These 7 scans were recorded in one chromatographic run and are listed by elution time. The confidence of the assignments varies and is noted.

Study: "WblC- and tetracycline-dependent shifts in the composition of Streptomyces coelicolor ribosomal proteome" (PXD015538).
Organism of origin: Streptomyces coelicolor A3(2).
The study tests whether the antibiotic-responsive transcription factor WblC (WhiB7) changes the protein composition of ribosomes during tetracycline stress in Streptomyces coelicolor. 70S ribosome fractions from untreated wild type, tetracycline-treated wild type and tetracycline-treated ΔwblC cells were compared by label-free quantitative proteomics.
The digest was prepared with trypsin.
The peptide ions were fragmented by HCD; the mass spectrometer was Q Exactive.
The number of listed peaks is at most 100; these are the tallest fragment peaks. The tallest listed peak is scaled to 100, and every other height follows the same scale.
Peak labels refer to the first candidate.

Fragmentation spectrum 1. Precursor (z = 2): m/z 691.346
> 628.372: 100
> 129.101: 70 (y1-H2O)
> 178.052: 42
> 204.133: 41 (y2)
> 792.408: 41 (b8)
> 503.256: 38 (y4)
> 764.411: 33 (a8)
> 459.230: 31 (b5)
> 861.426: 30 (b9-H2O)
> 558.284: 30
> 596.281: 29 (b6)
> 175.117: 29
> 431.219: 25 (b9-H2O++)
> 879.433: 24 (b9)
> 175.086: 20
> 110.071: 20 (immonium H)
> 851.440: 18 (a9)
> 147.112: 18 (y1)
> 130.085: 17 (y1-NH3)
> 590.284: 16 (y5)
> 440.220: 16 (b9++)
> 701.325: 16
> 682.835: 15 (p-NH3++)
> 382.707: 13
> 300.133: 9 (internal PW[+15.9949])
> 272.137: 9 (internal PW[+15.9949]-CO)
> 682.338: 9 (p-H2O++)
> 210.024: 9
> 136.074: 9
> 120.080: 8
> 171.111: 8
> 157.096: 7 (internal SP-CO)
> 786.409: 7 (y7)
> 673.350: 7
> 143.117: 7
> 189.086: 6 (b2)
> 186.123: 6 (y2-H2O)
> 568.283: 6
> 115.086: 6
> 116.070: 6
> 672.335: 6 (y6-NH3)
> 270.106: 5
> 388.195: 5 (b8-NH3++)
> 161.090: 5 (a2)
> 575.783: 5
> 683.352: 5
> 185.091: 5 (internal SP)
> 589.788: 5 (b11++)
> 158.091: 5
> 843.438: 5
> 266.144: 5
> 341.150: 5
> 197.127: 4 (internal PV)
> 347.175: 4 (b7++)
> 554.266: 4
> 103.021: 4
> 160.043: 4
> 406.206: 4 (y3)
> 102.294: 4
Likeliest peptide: TSGGRHPVSPW[+15.9949]GK, probability 70%
Neutral mass: 1380.677 Da

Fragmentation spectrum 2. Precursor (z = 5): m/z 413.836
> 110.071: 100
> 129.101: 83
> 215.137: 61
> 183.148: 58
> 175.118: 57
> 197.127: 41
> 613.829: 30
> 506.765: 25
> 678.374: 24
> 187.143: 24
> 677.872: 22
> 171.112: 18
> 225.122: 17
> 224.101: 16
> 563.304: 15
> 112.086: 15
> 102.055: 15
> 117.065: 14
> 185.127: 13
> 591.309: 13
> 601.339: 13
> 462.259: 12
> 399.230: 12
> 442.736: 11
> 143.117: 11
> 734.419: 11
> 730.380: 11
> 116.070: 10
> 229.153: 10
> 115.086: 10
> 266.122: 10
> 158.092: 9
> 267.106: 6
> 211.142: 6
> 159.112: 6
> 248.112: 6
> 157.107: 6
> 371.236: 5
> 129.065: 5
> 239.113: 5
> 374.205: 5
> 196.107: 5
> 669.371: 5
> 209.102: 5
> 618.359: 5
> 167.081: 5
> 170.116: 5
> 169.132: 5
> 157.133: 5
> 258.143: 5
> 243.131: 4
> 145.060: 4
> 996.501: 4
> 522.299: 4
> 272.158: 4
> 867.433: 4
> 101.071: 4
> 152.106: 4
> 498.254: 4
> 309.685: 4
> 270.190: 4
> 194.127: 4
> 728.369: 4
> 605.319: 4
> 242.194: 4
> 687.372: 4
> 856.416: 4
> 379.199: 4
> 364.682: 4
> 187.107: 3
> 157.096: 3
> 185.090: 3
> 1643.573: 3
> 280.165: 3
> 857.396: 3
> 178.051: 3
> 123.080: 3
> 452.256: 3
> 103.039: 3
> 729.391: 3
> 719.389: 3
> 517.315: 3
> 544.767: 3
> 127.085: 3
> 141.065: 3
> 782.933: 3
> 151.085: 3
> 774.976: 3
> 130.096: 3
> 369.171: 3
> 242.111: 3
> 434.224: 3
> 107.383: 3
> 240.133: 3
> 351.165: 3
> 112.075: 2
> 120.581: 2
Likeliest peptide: unassigned
Neutral mass: 2064.144 Da

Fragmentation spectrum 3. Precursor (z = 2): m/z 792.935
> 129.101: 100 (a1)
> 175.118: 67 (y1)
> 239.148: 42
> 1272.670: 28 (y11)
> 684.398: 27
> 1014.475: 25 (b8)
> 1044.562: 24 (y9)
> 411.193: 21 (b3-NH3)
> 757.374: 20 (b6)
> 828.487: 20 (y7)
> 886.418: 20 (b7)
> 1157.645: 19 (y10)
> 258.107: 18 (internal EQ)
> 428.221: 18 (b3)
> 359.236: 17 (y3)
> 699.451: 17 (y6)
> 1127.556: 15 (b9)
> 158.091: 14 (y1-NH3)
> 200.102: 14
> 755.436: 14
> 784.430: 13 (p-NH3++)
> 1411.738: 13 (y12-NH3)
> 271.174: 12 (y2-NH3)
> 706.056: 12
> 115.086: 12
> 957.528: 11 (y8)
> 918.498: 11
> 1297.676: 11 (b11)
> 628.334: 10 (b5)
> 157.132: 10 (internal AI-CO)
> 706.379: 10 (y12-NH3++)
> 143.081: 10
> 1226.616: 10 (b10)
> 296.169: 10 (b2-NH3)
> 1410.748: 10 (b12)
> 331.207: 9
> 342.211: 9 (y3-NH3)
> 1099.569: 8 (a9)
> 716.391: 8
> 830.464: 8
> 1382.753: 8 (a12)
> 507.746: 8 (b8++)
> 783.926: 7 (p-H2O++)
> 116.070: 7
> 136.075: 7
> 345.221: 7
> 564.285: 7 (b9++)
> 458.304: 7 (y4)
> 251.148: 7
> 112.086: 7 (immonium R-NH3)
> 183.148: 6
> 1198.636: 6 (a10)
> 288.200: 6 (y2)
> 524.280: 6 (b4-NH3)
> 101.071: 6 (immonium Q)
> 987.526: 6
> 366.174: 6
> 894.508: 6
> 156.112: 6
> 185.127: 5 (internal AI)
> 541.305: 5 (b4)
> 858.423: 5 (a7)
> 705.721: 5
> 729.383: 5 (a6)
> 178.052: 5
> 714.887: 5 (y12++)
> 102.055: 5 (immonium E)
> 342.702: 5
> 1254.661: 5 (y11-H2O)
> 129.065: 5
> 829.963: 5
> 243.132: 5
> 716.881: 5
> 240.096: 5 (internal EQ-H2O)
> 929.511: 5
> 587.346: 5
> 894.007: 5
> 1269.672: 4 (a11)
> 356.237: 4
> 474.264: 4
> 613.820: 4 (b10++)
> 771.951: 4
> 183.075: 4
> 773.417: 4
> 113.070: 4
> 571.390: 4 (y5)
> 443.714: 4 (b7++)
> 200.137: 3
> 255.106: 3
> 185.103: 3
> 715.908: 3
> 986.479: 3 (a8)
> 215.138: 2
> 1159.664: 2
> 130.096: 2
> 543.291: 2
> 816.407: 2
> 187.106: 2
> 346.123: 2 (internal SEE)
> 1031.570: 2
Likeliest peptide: [+57.0215]-VRDLSEEQLVAIR, probability 85%
Mods: carbamidomethylation on the N-terminus
Calculated monoisotopic mass: 1583.8631 Da
Explained intensity: 68%
Neutral mass: 1583.855 Da

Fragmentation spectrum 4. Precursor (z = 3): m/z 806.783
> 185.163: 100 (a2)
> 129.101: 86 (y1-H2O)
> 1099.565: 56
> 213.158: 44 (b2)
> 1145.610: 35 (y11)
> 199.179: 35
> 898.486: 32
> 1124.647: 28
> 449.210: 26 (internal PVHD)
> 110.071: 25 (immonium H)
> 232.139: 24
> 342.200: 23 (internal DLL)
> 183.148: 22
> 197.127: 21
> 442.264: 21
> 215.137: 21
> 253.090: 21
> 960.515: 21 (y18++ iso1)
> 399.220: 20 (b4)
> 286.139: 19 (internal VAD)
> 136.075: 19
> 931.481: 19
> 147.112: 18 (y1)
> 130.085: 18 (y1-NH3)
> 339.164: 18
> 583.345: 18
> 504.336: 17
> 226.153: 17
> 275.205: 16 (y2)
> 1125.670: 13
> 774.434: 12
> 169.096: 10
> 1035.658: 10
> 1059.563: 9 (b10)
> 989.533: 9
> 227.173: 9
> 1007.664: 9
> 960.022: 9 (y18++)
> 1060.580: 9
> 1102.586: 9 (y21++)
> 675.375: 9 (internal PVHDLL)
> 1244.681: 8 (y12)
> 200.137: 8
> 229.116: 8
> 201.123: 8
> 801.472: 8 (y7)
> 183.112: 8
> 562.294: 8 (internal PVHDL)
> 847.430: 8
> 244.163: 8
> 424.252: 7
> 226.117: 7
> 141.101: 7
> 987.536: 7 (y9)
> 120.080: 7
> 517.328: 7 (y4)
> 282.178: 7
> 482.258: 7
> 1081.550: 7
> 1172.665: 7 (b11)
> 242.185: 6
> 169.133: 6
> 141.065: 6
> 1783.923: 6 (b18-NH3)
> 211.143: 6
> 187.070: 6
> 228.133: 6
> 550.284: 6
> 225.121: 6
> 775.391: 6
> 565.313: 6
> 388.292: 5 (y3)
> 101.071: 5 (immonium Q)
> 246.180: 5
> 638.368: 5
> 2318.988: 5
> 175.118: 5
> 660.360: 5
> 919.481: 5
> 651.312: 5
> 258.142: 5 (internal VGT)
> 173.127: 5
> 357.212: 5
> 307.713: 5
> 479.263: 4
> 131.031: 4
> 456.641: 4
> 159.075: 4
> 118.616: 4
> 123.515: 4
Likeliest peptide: IVADVPVHDLLVGTGEGQVELKK picked at isotope +2, probability 99%
Mods: none
Calculated monoisotopic mass: 2415.3373 Da
Explained intensity: 44%
Neutral mass: 2417.327 Da (M+2 peak)

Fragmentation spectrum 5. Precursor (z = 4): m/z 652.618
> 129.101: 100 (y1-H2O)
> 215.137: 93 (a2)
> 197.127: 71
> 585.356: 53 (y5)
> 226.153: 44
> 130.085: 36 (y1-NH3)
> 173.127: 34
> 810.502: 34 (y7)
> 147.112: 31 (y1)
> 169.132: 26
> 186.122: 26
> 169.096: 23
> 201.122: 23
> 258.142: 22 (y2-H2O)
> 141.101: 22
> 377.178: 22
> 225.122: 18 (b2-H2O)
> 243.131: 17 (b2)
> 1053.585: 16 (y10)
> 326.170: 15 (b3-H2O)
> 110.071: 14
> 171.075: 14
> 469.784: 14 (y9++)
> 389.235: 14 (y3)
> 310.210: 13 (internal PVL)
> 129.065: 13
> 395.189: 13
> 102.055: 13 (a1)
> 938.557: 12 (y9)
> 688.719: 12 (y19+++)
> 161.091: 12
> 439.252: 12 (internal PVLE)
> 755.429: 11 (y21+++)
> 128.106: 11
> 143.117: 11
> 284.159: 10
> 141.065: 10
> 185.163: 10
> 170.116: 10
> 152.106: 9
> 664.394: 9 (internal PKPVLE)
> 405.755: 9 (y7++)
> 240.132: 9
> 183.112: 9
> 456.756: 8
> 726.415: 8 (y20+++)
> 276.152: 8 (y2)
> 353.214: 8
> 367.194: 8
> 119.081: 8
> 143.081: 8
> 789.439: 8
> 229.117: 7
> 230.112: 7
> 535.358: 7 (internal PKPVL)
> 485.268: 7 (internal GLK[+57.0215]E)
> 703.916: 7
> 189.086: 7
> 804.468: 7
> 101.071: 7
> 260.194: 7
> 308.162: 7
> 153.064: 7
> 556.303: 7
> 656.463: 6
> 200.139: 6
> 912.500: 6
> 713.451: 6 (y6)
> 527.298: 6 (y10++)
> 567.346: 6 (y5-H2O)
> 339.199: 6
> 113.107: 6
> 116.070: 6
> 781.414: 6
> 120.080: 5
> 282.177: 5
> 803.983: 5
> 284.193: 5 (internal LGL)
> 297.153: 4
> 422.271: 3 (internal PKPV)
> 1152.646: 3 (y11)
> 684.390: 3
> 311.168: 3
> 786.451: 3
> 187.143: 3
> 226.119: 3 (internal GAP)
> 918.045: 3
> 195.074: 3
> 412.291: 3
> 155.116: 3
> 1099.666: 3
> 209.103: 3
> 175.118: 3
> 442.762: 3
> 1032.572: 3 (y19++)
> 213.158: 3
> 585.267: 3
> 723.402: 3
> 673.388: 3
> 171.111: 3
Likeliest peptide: ELTSLGLK[+57.0215]EAKDLVDGAPKPVLEK, probability 30%; ELTSLGLKEAK[+57.0215]DLVDGAPKPVLEK, probability 30%; ELTSLGLKE[+57.0215]AKDLVDGAPKPVLEK, probability 5%; ELTSLGLKEAKD[+57.0215]LVDGAPKPVLEK, probability 5%
These differ only in where the modification sits.
Neutral mass: 2606.443 Da

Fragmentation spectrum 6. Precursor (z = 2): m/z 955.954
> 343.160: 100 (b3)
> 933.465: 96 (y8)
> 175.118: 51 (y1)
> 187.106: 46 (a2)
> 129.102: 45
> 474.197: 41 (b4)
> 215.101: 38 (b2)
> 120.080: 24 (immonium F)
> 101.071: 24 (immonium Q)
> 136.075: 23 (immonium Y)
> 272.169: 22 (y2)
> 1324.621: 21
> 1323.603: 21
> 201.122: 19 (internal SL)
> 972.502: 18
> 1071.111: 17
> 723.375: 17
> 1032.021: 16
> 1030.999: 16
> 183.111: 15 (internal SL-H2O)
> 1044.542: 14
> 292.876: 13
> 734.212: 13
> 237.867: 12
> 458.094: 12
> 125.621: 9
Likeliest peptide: DVQMIFQDPYSSLNPR picked at isotope +1, probability 85%
Mods: none
Calculated monoisotopic mass: 1908.9040 Da
Explained intensity: 67%
Neutral mass: 1909.893 Da (M+1 peak)

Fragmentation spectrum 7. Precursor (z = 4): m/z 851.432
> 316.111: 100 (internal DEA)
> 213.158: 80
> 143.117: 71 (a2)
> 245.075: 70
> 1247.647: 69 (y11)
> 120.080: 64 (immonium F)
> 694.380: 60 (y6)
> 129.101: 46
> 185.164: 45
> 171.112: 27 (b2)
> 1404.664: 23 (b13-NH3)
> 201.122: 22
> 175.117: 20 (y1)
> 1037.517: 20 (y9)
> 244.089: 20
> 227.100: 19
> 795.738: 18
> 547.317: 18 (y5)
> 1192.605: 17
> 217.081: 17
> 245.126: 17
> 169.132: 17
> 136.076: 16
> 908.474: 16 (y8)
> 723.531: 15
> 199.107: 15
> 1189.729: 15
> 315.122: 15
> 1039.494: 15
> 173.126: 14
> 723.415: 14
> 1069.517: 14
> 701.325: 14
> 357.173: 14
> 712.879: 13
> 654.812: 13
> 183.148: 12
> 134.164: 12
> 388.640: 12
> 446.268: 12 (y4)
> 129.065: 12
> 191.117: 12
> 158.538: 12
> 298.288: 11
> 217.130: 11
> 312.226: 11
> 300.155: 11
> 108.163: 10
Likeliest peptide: AVDEAIPEPERDVDKPFLMPIEDVFTITGR picked at isotope +3, probability 90%
Mods: none
Calculated monoisotopic mass: 3398.7068 Da
Explained intensity: 42%
Neutral mass: 3401.699 Da (M+3 peak)